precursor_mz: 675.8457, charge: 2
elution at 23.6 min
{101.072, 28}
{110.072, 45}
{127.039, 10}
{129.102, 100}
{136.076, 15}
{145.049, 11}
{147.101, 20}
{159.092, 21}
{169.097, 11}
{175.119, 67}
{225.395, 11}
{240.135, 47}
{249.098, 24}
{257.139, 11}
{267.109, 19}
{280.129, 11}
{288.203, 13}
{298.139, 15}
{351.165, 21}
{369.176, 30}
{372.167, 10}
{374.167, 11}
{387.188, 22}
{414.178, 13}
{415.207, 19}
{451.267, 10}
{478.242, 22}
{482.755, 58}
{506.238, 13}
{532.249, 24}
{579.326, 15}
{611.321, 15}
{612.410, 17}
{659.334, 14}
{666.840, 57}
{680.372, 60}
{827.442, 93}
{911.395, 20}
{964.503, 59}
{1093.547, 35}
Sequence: EKEHFTQYLR
Probability correct: 0.99
Calculated mass: 1349.6728 Da
Mass error: +3.0 ppm
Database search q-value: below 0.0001
Protein match: Uncharacterized protein (CHLRE_09g393954v5, A8J098)
Residues: 150-159
Neutral mass: 1349.677 Da
Residues whose order the peaks leave open: none
Marked peaks: 175.119 y1; 288.203 y2; 451.267 y3; 579.326 y4; 680.372 y5; 827.442 y6; 964.503 y7; 482.755 y7²⁺; 1093.547 y8; 611.321 y9²⁺; 387.188 b3; 532.249 b8²⁺; 240.135 b2-H2O; 369.176 b3-H2O; 506.238 b4-H2O; 666.840 precursor-H2O²⁺; 249.098 internal EH-H2O; 267.109 internal EH; 414.178 internal EHF; 101.072 imm. Q; 110.072 imm. H; 136.076 imm. Y

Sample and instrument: Sample species: Chlamydomonas reinhardtii. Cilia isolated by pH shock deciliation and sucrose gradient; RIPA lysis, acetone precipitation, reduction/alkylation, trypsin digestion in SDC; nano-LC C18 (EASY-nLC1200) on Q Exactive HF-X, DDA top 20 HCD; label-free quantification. Sample conditions: strain: 21gr (CC-1690, mt+); genotype: wild type; material: cilia. The digesting enzyme was trypsin. Fragmented by HCD.